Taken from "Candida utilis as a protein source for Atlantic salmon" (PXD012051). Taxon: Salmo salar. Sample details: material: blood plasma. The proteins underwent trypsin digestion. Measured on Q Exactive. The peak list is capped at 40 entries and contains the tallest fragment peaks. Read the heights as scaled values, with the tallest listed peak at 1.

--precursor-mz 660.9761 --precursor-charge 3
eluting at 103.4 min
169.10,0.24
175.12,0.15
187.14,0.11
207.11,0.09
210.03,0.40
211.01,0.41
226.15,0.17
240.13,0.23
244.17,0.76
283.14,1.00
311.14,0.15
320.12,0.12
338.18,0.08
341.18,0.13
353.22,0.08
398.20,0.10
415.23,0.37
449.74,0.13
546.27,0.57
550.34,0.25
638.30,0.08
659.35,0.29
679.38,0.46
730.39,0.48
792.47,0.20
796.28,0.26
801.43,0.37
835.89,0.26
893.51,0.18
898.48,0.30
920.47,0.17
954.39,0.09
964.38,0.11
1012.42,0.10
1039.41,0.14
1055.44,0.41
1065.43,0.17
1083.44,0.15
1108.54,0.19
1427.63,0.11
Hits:
1. YFGSFGDVSTPAAIMGNPK plus a sodium ion in place of a proton (+21.982 Da), site not determined (0.90)
Precursor neutral mass: 1979.906 Da
Labelled peaks:
244.17	y2
415.23	y4
546.27	y5
659.35	y6
730.39	y7
801.43	y8
898.48	y9
449.74	y9 2+
835.89	y17 2+
311.14	b2
796.28	b7
1083.44	b10
226.15	y2-H2O
341.18	y3-NH3
398.20	y4-NH3
964.38	b9-H2O
1065.43	b10-H2O
283.14	a2
1055.44	a10
169.10	int PA
240.13	int PAA
353.22	int PAAI